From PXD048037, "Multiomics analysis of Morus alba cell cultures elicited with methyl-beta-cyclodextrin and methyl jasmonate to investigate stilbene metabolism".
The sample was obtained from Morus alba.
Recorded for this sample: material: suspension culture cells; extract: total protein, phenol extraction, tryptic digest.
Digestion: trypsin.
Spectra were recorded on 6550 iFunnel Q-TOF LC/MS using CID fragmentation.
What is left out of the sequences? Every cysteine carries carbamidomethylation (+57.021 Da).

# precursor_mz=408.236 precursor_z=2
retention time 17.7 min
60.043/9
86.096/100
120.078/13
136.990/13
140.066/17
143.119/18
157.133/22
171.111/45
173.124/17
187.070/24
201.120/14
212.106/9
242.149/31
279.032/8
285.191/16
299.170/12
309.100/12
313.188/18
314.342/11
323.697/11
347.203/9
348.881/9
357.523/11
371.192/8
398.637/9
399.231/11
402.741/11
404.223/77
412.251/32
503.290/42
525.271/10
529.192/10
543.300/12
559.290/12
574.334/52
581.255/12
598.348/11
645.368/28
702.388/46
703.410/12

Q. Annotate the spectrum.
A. [(86.096, "immonium L/I"), (143.119, "a2"), (171.111, "b2"), (242.149, "b3"), (285.191, "a4"), (299.170, "int. GAAV"), (313.188, "b4"), (347.203, "y3"), (399.231, "prec-H2O++"), (404.223, "y4"), (412.251, "b5"), (503.290, "y5"), (574.334, "y6"), (645.368, "y7"), (702.388, "y8")]

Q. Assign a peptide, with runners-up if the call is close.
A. LGAAVGATR (strong, 90%)

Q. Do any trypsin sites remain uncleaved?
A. None present.

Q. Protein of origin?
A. Electron transfer flavoprotein alpha subunit C-terminal domain-containing protein (L484_000227, W9SFV2, Morus notabilis), residues 85 to 93.